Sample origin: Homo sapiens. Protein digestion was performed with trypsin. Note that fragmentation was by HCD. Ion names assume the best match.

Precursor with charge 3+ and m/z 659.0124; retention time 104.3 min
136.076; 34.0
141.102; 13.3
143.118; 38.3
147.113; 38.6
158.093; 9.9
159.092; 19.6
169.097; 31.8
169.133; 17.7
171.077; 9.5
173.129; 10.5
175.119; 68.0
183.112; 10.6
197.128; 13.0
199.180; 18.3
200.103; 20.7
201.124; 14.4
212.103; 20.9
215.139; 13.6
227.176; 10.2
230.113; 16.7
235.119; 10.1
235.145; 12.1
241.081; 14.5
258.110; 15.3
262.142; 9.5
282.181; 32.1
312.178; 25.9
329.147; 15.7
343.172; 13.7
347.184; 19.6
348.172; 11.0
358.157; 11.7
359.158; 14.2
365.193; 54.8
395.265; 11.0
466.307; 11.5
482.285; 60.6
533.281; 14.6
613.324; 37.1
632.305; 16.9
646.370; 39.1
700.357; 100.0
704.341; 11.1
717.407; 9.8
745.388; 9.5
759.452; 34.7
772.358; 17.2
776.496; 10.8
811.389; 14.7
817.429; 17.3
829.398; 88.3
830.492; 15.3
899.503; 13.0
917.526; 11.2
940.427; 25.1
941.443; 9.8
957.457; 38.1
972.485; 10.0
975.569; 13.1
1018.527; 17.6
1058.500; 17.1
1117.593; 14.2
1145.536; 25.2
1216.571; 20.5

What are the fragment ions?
{"175.12": "y(1)", "312.18": "y(2)", "482.29": "y(4)", "613.32": "y(5)", "700.36": "y(6)", "829.40": "y(7)", "957.46": "y(8)", "1058.50": "y(9)", "1145.54": "y(10)", "1216.57": "y(11)", "365.19": "b(3)", "533.28": "b(5)", "646.37": "b(6)", "759.45": "b(7)", "830.49": "b(8)", "917.53": "b(9)", "158.09": "y(1)-NH3", "811.39": "y(7)-H2O", "940.43": "y(8)-NH3", "347.18": "b(3)-H2O", "348.17": "b(3)-NH3", "899.50": "b(9)-H2O", "141.10": "int. PA-CO", "169.10": "int. PA", "199.18": "int. LL-CO", "212.10": "int. TQ-H2O", "227.18": "int. LL", "230.11": "int. TQ", "235.12": "int. HP", "258.11": "int. QE", "282.18": "int. PAL", "359.16": "int. TQE", "395.27": "int. PALL"}

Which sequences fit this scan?
LNHPALLASTQESMGLHR, 99%